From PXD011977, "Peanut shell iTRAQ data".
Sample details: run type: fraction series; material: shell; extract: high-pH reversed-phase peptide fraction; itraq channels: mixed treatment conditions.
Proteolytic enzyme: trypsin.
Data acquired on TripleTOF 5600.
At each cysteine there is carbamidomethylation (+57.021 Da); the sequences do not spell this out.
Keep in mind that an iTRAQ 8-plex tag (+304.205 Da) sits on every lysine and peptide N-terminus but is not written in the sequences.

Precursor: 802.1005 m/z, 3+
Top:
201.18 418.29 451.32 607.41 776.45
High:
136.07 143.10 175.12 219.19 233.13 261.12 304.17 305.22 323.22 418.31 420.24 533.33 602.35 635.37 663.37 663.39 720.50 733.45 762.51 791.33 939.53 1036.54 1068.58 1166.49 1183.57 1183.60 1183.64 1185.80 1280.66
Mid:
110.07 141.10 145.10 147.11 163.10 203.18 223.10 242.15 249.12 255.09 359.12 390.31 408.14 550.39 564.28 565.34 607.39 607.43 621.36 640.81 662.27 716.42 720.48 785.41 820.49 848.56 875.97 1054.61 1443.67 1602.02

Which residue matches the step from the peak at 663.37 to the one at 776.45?
A gap of 113.08 fits leucine or isoleucine (L/I), residue mass 113.08.

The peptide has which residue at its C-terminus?
K, that is, lysine.

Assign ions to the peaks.
451.32 y1+ | 550.39 y2+ | 607.41 y3+ | 720.48 y4+ | 848.56 y5+ | 420.24 b1+ | 663.37 b4+ | 776.45 b5+ | 939.53 b6+ | 1183.57 b8+ | 1443.67 b10+ | 635.37 a4+ | 408.14 internal YED

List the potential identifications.
- DSGVLYEDPYIQIGVK - 99%

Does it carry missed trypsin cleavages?
No missed sites.

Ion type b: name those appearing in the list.
b1, b4, b5, b6, b8 and b10.

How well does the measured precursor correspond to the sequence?
The theoretical value, m/z 802.1122, yields a relative error of -14.6 ppm.